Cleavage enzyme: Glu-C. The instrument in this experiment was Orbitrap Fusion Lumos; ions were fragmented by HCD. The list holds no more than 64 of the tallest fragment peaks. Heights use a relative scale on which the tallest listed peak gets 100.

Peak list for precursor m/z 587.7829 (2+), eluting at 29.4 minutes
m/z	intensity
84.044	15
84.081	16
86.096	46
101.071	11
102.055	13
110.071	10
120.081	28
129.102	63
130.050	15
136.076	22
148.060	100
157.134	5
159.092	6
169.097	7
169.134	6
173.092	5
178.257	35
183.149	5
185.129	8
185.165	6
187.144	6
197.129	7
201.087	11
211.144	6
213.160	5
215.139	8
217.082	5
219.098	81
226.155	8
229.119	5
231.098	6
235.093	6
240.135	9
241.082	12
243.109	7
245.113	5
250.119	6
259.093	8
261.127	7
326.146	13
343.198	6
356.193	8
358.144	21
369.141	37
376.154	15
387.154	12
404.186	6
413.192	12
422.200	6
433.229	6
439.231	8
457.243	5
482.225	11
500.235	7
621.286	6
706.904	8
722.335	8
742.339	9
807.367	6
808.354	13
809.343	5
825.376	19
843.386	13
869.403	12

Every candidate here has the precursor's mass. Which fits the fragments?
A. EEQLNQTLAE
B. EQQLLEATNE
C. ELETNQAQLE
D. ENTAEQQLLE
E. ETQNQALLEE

Answer: A
Matched fragment ions of the b and y series: 8 for A, 1 for B, 1 for C, 1 for D and 2 for E.

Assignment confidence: 99%
Ion assignments:
- 148.06: y1
- 219.10: y2
- 433.23: y4
- 259.09: b2
- 387.15: b3
- 500.24: b4
- 742.34: b6
- 843.39: b7
- 130.05: y1-H2O
- 201.09: y2-H2O
- 241.08: b2-H2O
- 369.14: b3-H2O
- 482.23: b4-H2O
- 825.38: b7-H2O
- 102.06: a1
- 231.10: a2
- 157.13: LA-CO internal
- 185.13: LA internal
- 187.14: TL-CO internal
- 197.13: TL-H2O internal
- 215.14: TL internal
- 243.11: NQ internal
- 343.20: QTL internal
- 356.19: QLN internal
- 457.24: LNQT internal
- 84.04: immonium E-H2O
- 86.10: immonium L/I
- 101.07: immonium Q